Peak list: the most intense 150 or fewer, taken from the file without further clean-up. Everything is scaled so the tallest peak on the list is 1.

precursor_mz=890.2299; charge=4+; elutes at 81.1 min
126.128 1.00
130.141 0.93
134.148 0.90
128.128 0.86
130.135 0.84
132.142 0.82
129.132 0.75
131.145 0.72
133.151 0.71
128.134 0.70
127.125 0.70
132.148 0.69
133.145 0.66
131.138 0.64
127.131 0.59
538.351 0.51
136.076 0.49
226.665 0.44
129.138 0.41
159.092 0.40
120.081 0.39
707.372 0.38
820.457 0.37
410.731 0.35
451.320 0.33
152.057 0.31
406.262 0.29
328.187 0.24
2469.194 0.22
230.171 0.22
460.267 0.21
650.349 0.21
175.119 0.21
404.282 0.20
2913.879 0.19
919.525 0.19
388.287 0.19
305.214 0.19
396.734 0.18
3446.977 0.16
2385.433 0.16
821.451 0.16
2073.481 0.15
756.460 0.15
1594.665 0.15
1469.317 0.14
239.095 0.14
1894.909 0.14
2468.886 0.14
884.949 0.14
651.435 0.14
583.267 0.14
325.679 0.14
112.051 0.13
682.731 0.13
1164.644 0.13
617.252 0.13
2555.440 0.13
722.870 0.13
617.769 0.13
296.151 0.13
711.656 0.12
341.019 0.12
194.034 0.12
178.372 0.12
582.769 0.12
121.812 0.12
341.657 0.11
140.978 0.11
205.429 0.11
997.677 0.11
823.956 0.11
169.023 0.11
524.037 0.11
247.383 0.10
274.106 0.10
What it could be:
#1 [TMTpro]-TPM[Oxidation]GIVLDALEQQEEGINRLTDYISK[TMTpro] (prob. 0.90)
Chemical formula: C143[13C]14H259N35[15N]4O51S | Precursor mass error: -1.1 ppm | Matched intensity: 66% | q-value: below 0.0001 | Protein match: PRA1 family protein 3 (ARL6IP5, O75915) | Protein's organism: Homo sapiens | Neutral mass: 3556.890 Da
Marked peaks: 451.320 (y(1)) | 538.351 (y(2)) | 651.435 (y(3)) | 406.262 (b(1)) | 650.349 (b(3)) | 707.372 (b(4)) | 820.457 (b(5)) | 919.525 (b(6)) | 756.460 (b(5)-CH4SO) | 328.187 (VLD internal) | 136.076 (Imm-Y) | 305.214 (whole tag) | 126.128 (reporter) | 127.125 (reporter) | 127.131 (reporter) | 128.128 (reporter) | 128.134 (reporter) | 129.132 (reporter) | 129.138 (reporter) | 130.135 (reporter) | 130.141 (reporter) | 131.138 (reporter) | 131.145 (reporter) | 132.142 (reporter) | 132.148 (reporter) | 133.145 (reporter) | 133.151 (reporter) | 134.148 (reporter)

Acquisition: Taxon: Homo sapiens. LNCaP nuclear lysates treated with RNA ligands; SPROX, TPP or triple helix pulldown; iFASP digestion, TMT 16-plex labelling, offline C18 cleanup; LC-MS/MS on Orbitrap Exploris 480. Sample details: strain: LNCaP; material: nuclear lysate. The protease used was trypsin. Measured on Orbitrap Exploris 480 (HCD).